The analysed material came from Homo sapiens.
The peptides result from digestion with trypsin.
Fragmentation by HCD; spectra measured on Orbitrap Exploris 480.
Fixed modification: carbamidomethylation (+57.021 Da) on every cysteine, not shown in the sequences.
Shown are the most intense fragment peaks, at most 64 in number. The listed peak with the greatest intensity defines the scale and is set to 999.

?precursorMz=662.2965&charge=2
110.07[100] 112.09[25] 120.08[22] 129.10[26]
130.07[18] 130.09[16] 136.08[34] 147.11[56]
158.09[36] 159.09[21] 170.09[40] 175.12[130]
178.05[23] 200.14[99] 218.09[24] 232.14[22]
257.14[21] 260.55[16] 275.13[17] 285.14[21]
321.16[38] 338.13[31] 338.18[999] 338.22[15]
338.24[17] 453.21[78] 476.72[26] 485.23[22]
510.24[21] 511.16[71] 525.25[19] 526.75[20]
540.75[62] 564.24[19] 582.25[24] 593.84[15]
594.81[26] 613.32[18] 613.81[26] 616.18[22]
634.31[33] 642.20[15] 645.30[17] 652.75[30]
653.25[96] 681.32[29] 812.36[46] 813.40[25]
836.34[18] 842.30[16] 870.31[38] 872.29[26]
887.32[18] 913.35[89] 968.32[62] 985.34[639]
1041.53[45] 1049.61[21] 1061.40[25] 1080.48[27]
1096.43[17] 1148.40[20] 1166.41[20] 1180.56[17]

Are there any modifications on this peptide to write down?
None.

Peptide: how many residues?
The peptide is 10 residues long.

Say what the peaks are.
175.12 -> y1 | 338.18 -> y2 | 453.21 -> y3 | 582.25 -> y4 | 1080.48 -> y8 | 158.09 -> y1-NH3 | 321.16 -> y2-NH3 | 564.24 -> y4-H2O | 112.09 -> imm(R-NH3) | 120.08 -> imm(F) | 136.08 -> imm(Y)

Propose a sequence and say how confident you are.
KDSFTYEDYR
Confidence in the match: near certain

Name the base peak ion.
The ion at m/z 338.18 is y2, corresponding to the last 2 residues (YR), charge 1+.

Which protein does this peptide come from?
Actin-histidine N-methyltransferase (SETD3, Q86TU7), residues 236 to 245.

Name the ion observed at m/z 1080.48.
m/z 1080.48 corresponds to y8, i.e. the last 8 residues (SFTYEDYR), charge 1+.

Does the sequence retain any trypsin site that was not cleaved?
1; cleavage was missed after K1.